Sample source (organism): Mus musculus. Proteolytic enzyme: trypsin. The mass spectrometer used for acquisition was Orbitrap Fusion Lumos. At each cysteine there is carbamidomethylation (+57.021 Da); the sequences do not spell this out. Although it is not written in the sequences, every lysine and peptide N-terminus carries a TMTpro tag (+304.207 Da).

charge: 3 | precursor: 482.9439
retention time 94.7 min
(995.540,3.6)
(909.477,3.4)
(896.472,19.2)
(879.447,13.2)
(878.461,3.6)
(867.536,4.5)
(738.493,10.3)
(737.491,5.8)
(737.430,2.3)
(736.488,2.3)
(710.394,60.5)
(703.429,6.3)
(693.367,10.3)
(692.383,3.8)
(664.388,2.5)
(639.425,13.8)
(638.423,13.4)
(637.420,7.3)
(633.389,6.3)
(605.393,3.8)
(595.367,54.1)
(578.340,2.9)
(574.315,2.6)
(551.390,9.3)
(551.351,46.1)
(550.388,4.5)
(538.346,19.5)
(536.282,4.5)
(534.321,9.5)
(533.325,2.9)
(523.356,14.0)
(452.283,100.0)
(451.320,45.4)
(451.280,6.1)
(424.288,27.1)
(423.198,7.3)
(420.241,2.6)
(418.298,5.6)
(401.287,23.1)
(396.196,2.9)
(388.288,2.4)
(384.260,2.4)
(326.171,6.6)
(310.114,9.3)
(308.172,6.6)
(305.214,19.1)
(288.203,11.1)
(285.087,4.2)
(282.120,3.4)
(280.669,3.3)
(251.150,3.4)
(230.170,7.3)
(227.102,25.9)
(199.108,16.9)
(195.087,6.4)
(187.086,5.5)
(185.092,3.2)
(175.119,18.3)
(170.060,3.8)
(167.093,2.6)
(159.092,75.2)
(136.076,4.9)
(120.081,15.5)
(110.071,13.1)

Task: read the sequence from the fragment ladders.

The uncharged mass of the precursor at m/z 482.9439 (3+) is 1445.810 Da.

For the y series, read from the C-terminus and start from water plus a proton (19.018):
y1 175.119: +156.101 = R
y2 288.203: +113.084 = L/I
y3 401.287: +113.084 = L/I
y4 538.346: +137.059 = H
y5 595.367: +57.021 = G
y6 710.394: +115.027 = a gap consistent with D
y7 896.472: +186.078 = W
y8 995.540: +99.068 = V
Whole peptide (MH+) minus the last y ion: 451.28 = F with the terminal +304.21

Reading from the N-terminal end, the b series starts at a proton (1.007):
b1 452.283: +451.276 = F with the terminal +304.21
b2 551.351: +99.068 = V
b3 737.430: +186.079 = W
b5 909.477: +172.047 = possibly D + G (order not shown)

That gives FVW(115.027 Da)GHLLR; these steps do not settle the rest. Leu and Ile weigh the same, so both are written L.

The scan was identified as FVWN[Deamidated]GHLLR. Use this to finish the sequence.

115.027 = N[Deamidated] (calculated 115.027)
The whole peptide comes to 1445.810 Da, against 1445.810 measured.

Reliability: 0.99
Fragment assignments:
H immonium: 110.071
F immonium: 120.081
W immonium: 159.092
int. GH-CO: 167.093
y1: 175.119
int. GH: 195.087
int. HL: 251.150
y2: 288.203
tag ion: 305.214
int. GHL: 308.172
int. N[Deamidated]GH: 310.114
y3-NH3: 384.260
y3: 401.287
int. N[Deamidated]GHL: 423.198
a1: 424.288
b1: 452.283
a2: 523.356
y4: 538.346
b2: 551.351
y5-NH3: 578.340
y5: 595.367
y6-NH3: 693.367
y6: 710.394
b3: 737.430
y7-NH3: 879.447
y7: 896.472
b5: 909.477
y8: 995.540